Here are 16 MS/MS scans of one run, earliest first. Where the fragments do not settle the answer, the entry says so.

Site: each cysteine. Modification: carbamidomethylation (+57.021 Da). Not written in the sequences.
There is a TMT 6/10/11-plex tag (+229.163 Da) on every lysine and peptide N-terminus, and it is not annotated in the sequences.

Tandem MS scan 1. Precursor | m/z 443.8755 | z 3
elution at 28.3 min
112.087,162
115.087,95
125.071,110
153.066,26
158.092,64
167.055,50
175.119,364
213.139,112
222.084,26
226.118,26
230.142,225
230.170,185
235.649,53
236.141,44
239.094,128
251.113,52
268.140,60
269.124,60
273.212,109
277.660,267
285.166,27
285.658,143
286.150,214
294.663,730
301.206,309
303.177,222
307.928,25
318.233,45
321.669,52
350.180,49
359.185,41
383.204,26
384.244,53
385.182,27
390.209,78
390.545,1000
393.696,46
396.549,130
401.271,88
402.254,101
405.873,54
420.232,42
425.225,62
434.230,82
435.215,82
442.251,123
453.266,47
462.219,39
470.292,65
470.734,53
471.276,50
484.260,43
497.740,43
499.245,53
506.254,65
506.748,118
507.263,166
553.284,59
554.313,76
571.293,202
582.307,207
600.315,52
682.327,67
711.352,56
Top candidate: unknown
Precursor neutral mass: 1328.605 Da

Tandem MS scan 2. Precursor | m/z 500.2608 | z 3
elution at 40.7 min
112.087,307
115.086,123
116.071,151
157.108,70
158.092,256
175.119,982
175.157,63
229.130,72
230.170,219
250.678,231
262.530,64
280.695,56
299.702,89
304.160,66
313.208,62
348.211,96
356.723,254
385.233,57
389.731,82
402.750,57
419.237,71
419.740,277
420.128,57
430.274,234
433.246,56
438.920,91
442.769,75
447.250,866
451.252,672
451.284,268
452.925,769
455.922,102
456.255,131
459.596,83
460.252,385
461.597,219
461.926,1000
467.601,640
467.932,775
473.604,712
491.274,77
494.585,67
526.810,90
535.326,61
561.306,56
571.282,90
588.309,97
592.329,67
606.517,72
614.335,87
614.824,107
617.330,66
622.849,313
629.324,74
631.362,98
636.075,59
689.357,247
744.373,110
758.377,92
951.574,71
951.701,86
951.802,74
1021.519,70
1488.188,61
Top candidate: no confident match
Precursor neutral mass: 1497.761 Da

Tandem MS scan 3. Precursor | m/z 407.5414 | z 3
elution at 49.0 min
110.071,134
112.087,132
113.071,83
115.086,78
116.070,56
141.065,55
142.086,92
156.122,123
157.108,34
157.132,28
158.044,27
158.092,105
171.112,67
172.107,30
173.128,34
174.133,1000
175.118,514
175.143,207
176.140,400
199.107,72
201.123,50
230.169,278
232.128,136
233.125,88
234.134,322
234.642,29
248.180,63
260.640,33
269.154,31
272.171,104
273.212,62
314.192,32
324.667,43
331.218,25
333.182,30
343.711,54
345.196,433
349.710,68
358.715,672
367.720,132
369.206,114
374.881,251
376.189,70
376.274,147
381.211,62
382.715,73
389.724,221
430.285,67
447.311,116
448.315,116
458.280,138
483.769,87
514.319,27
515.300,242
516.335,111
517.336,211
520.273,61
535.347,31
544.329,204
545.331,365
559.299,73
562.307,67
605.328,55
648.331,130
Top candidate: DLGAS(+79.97)HRR
ID confidence: highly likely, 95%
Elemental formula: C44[13C]4H83N17[15N]O17P | Taxon: Chlamydomonas reinhardtii | Precursor neutral mass: 1219.602 Da
Assignments:
  110.071 imm H
  112.087 imm R-NH3
  157.108 y1-H2O
  158.092 y1-NH3
  175.118 y1
  230.169 whole tag
  234.642 y3 2+
  269.154 y4-H3PO4 2+
  314.192 y2-NH3
  331.218 y2
  333.182 y6-H3PO4 2+
  345.196 b1
  374.881 prec-H3PO4 3+
  389.724 y7-H3PO4 2+
  430.285 a2
  458.280 b2
  515.300 b3

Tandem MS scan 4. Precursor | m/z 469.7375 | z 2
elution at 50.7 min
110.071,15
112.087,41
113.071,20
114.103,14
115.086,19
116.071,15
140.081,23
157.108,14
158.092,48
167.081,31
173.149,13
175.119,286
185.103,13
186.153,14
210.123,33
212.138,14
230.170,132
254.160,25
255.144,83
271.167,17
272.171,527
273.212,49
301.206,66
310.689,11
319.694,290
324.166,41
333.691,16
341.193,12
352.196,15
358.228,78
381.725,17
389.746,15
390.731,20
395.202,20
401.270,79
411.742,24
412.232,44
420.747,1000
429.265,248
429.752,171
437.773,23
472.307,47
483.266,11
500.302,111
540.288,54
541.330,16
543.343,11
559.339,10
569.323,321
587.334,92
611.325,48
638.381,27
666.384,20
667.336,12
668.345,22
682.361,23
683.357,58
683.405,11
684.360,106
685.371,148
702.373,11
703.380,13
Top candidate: AGAAS(+79.97)PR
ID confidence: highly likely, 90%
Elemental formula: C33[13C]4H65N11[15N]O14P | Precursor neutral mass: 937.460 Da
Assignments:
  112.087 imm R-NH3
  157.108 y1-H2O
  158.092 y1-NH3
  175.119 y1
  230.170 whole tag
  254.160 y2-H2O
  255.144 y2-NH3
  272.171 y2
  273.212 a1
  301.206 b1
  341.193 y3-H3PO4
  358.228 b2
  401.270 a3
  412.232 y4-H3PO4
  420.747 prec-H3PO4 2+
  429.265 b3
  472.307 a4
  483.266 y5-H3PO4
  500.302 b4
  540.288 y6-H3PO4
  569.323 b5-H3PO4

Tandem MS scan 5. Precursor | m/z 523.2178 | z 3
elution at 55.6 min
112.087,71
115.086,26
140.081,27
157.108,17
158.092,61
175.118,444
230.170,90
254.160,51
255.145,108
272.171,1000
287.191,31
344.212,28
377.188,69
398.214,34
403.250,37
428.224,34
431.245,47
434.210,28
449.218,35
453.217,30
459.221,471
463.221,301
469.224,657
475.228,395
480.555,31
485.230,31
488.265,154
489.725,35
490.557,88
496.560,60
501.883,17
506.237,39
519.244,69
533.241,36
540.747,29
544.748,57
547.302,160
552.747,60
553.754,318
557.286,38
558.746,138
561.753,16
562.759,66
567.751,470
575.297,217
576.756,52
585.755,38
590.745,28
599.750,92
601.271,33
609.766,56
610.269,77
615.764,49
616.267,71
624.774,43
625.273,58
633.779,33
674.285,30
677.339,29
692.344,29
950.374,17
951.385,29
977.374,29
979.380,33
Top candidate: no confident match
Precursor neutral mass: 1566.632 Da

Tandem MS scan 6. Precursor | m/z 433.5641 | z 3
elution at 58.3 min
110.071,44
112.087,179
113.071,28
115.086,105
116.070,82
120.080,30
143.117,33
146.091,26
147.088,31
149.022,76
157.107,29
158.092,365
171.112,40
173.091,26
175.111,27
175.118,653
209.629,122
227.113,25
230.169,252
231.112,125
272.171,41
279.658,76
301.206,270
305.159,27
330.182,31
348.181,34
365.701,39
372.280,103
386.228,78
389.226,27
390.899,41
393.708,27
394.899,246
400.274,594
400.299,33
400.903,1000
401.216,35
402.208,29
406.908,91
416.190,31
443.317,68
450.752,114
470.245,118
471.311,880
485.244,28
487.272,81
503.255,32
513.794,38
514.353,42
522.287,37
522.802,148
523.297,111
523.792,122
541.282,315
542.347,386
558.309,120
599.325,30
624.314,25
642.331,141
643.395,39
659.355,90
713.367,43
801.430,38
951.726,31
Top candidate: AVAATAS(+79.97)SRR
ID confidence: highly likely, 85%
Not ruled out: AVAATASS(+79.97)RR (less likely, 15%)
These differ only in where the modification sits.
Elemental formula: C47[13C]4H93N17[15N]O19P | Taxon: Chlamydomonas reinhardtii | Precursor neutral mass: 1297.670 Da
Assignments, taking the likeliest candidate:
  112.087 imm R-NH3
  143.117 internal VA-CO
  157.107 y1-H2O
  158.092 y1-NH3
  171.112 internal VA
  173.091 internal AT
  175.118 y1
  209.629 y3 2+
  230.169 whole tag
  279.658 y5-H3PO4 2+
  301.206 b1
  330.182 y6-H3PO4 2+
  365.701 y7-H3PO4 2+
  372.280 a2
  400.274 b2
  400.903 prec-H3PO4 3+
  401.216 y8-H3PO4 2+
  443.317 a3
  450.752 y9-H3PO4 2+
  471.311 b3
  487.272 y4-H3PO4
  513.794 b9-H3PO4 2+
  514.353 a4
  542.347 b4
  558.309 y5-H3PO4
  643.395 b5
  659.355 y6-H3PO4
  801.430 y8-H3PO4

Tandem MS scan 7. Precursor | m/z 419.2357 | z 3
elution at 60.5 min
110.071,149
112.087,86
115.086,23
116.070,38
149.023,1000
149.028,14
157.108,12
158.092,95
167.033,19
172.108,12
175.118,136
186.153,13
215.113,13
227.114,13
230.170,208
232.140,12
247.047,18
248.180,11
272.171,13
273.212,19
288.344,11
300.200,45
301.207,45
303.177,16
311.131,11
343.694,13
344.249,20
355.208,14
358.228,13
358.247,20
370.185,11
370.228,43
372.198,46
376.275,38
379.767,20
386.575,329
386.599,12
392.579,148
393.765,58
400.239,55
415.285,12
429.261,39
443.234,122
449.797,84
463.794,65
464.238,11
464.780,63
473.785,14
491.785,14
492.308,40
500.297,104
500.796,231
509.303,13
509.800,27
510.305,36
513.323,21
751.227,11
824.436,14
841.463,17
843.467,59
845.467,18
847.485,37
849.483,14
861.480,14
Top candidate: AGKAS(+79.97)AGR
ID confidence: almost certain, 98%
Elemental formula: C44[13C]8H93N14[15N]2O17P | Taxon: Chlamydomonas reinhardtii | Precursor neutral mass: 1254.685 Da
Assignments:
  112.087 imm R-NH3
  157.108 y1-H2O
  158.092 y1-NH3
  175.118 y1
  215.113 y2-NH3
  230.170 whole tag
  232.140 y2
  273.212 a1
  301.207 b1
  303.177 y3
  358.228 b2
  358.247 b3 2+
  372.198 y4-H3PO4
  386.575 prec-H3PO4 3+
  393.765 b4 2+
  429.261 y7-H3PO4 2+
  443.234 y5-H3PO4
  463.794 b6-H3PO4 2+
  492.308 b7-H3PO4 2+

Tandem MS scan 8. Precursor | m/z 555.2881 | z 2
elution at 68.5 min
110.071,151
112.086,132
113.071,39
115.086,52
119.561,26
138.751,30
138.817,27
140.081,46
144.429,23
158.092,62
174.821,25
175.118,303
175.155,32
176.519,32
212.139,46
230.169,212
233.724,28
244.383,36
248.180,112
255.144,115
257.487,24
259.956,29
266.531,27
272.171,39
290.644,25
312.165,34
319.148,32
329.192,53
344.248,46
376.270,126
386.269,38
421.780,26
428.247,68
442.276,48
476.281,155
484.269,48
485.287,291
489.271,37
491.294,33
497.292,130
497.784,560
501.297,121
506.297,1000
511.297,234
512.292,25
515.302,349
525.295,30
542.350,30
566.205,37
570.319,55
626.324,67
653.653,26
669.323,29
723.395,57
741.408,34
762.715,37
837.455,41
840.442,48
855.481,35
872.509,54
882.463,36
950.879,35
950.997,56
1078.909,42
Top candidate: RDS(+79.97)LGPR
ID confidence: highly likely, 95%
Elemental formula: C40[13C]4H78N14[15N]O16P | Taxon: Chlamydomonas reinhardtii | Precursor neutral mass: 1108.562 Da
Assignments:
  112.086 imm R-NH3
  158.092 y1-NH3
  175.118 y1
  230.169 whole tag
  255.144 y2-NH3
  272.171 y2
  312.165 y3-NH3
  329.192 y3
  386.269 b1
  442.276 y4
  484.269 b2-NH3
  501.297 b2
  506.297 prec-H3PO4 2+
  511.297 y5-H3PO4
  570.319 b3-H3PO4
  626.324 y6-H3PO4

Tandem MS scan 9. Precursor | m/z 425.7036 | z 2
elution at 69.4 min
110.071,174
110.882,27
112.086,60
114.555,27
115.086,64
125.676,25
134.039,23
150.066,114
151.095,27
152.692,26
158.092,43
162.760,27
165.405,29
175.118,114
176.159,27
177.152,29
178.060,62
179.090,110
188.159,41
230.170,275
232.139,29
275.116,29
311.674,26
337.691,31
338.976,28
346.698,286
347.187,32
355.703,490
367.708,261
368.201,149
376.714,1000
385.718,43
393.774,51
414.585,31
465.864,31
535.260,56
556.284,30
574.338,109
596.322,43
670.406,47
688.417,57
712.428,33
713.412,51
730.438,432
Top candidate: unassigned
Precursor neutral mass: 849.393 Da

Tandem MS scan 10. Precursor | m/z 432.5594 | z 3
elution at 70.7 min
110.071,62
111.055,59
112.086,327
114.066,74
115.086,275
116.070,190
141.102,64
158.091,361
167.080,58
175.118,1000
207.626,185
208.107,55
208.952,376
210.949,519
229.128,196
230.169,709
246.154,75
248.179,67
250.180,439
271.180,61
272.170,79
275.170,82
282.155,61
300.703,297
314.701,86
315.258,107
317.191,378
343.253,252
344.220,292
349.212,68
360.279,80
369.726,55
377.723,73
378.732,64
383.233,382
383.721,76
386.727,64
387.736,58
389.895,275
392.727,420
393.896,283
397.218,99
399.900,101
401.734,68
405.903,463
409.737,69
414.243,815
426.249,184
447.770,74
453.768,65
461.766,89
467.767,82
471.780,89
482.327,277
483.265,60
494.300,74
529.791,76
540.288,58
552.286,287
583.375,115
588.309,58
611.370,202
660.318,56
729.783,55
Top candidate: LRESS(+79.97)PAAR
ID confidence: more likely than not, 75%
Not ruled out: LRES(+79.97)SPAAR (less likely, 20%)
These differ only in where the modification sits.
Taxon: Chlamydomonas reinhardtii | Precursor neutral mass: 1294.656 Da
Assignments, taking the likeliest candidate:
  112.086 imm R-NH3
  158.091 y1-NH3
  175.118 y1
  207.626 y4 2+
  229.128 y2-NH3
  230.169 whole tag
  246.154 y2
  250.180 b2 2+
  314.701 b3 2+
  315.258 a1
  317.191 y3
  343.253 b1
  349.212 b4-H2O 2+
  392.727 b5-H3PO4 2+
  397.218 y4-NH3
  399.900 prec-H3PO4 3+
  414.243 y4
  482.327 b2-NH3
  483.265 y5-H3PO4
  611.370 b3-NH3

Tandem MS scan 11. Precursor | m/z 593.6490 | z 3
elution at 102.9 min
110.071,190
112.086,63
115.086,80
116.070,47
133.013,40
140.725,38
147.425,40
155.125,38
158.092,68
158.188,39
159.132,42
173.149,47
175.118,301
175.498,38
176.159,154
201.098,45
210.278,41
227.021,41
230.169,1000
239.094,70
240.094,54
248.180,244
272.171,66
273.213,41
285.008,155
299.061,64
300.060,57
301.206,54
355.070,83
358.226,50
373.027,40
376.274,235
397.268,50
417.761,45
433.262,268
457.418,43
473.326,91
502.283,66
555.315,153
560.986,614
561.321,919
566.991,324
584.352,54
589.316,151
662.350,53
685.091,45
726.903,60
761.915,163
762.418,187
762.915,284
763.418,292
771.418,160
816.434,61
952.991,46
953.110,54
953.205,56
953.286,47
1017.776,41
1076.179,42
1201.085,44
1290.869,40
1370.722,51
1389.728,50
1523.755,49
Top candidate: unidentified
Precursor neutral mass: 1777.925 Da

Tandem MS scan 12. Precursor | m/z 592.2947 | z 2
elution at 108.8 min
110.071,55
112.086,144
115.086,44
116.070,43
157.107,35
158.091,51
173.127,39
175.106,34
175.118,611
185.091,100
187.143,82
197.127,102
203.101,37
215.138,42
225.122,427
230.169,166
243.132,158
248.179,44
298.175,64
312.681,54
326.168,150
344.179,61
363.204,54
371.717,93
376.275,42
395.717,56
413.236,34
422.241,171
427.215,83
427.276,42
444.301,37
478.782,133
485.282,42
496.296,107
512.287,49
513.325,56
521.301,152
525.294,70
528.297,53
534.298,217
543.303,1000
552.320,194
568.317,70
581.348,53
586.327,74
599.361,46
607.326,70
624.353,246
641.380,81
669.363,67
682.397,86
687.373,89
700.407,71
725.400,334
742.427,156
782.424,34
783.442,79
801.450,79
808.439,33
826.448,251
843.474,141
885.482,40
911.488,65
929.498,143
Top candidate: none found
Precursor neutral mass: 1182.575 Da

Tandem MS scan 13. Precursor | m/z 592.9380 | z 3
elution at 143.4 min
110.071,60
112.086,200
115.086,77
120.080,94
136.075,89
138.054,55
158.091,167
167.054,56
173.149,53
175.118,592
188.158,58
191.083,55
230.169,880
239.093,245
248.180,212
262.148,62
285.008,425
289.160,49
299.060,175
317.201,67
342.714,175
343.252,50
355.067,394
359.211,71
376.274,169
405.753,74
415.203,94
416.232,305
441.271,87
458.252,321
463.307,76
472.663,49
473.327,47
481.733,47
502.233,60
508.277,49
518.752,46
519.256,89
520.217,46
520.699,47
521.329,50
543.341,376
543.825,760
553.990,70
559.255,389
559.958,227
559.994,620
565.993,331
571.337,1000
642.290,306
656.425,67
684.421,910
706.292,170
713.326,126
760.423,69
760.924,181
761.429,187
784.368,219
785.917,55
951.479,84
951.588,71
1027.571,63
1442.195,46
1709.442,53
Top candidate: GGGGLLM(+15.99)AAM(+15.99)GSGS(+79.97)NR
ID confidence: more likely than not, 75%
Not ruled out: GGGGLLM(+15.99)AAM(+15.99)GS(+79.97)GSNR (less likely, 25%)
These differ only in where the modification sits.
Taxon: Chlamydomonas reinhardtii | Precursor neutral mass: 1775.792 Da
Assignments, taking the likeliest candidate:
  112.086 imm R-NH3
  158.091 y1-NH3
  175.118 y1
  230.169 whole tag
  289.160 y2
  415.203 y4-H3PO4
  458.252 b4
  502.233 y5-H3PO4
  543.341 a5
  559.255 y6-H3PO4
  571.337 b5
  656.425 a6
  684.421 b6
  706.292 y7-H3PO4

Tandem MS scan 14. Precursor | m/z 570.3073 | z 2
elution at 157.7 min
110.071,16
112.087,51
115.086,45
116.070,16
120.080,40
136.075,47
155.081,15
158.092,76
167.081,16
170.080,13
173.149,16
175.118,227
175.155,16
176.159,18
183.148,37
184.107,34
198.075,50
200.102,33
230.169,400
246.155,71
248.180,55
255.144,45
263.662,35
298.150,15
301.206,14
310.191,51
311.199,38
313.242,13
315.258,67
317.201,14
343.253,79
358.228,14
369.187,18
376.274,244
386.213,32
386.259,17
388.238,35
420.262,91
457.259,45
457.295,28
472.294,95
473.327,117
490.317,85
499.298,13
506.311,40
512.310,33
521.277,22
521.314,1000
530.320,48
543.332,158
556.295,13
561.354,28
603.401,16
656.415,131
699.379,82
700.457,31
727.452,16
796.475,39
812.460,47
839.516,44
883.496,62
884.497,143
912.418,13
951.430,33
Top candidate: LEALAS(+79.97)AR
ID confidence: highly likely, 85%
Not ruled out: none of these (less likely, 15%)
Elemental formula: C43[13C]4H84N12[15N]O17P | Taxon: Chlamydomonas reinhardtii | Precursor neutral mass: 1138.600 Da
Assignments:
  112.087 imm R-NH3
  158.092 y1-NH3
  175.118 y1
  230.169 whole tag
  246.155 y2
  315.258 a1
  343.253 b1
  386.213 y4-H3PO4
  472.294 b2
  499.298 y5-H3PO4
  521.314 prec-H3PO4 2+
  543.332 b3
  656.415 b4
  699.379 y7-H3PO4
  727.452 b5
  796.475 b6-H3PO4

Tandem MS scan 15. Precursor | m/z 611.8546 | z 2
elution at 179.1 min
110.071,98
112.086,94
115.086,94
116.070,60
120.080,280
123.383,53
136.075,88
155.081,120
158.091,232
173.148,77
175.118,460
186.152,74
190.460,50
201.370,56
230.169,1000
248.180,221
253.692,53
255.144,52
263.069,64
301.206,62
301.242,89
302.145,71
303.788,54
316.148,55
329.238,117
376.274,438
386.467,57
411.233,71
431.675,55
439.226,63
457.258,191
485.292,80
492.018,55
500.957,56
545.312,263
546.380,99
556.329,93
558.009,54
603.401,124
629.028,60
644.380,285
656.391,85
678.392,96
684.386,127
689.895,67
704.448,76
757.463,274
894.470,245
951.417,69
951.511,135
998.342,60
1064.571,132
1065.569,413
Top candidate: VSEVLFSGR
ID confidence: more likely than not, 65%
Not ruled out: none of these (less likely, 35%)
Precursor neutral mass: 1221.695 Da
Assignments:
  112.086 imm R-NH3
  120.080 imm F
  158.091 y1-NH3
  175.118 y1
  230.169 whole tag
  301.242 a1
  302.145 y3-NH3
  316.148 internal SEV
  329.238 b1
  439.226 y8-NH3 2+
  545.312 b3
  644.380 b4
  678.392 y6
  757.463 b5
  894.470 y8

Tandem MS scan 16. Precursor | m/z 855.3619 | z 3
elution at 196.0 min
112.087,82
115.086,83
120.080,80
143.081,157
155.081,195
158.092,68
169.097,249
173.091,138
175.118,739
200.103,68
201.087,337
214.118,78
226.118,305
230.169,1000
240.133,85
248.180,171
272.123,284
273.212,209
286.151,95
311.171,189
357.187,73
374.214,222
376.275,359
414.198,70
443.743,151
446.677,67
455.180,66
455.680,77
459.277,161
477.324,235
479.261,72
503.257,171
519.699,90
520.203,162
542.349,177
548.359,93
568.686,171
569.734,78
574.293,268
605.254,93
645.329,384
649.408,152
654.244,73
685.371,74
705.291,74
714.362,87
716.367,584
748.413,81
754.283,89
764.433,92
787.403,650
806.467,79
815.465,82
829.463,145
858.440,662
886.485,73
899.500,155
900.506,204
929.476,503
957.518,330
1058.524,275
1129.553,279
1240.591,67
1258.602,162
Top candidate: not identified
Precursor neutral mass: 2563.064 Da

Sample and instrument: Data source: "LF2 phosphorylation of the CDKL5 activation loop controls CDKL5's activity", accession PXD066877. This sample is of Chlamydomonas reinhardtii origin. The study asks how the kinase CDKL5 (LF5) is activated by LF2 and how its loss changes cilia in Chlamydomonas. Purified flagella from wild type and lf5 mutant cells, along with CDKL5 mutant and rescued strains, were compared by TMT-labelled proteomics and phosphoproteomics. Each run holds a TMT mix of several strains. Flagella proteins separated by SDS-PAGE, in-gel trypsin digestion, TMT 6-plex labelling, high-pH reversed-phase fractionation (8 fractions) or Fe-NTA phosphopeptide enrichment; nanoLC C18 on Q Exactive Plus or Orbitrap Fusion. Experimental condition: method: TMT 6-plex, Q Exactive Plus. Digestion: trypsin. Precursor fragmentation: HCD.